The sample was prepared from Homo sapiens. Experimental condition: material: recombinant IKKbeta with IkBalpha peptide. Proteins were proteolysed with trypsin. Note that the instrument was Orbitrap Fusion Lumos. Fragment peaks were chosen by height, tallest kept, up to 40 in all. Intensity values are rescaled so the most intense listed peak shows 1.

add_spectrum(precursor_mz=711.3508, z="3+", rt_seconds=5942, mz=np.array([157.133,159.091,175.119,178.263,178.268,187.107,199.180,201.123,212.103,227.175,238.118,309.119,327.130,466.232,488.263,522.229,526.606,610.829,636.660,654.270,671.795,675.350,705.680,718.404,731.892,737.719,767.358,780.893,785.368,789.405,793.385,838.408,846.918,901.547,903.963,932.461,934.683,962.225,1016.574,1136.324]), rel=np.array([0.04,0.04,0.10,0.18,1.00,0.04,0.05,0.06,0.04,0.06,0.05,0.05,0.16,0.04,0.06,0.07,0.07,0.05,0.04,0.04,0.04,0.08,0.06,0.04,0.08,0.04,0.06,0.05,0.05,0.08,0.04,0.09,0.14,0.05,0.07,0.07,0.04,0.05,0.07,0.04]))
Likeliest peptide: [Gln->pyro-Glu]-QGGTLDDLEEQARELYRR
Conf.: 0.90
Other possibilities: none close
PTMs: cyclisation to pyroglutamate on the N-terminus
Molecular formula: C89H142N28O33
Precursor error: +0.5 ppm
Intensity explained: 28%
Bonds covered: 7 of 17
Source protein: Inhibitor of nuclear factor kappa-B kinase subunit beta (IKBKB, O14920)
Protein positions: 556-573
Measured neutral mass: 2131.031 Da
Peak identities: {"b(4)": 327.130, "y(13)(2+)": 846.918, "y(1)": 175.119, "y(13)-NH3(2+)": 838.408, "y(11)(2+)": 731.892, "y(12)(2+)": 789.405, "y(10)(2+)": 675.350, "prec-NH3(3+)": 705.680, "y(9)(2+)": 610.829, "b(4)-H2O": 309.119, "y(12)-NH3(2+)": 780.893, "y(5)-H2O": 718.404}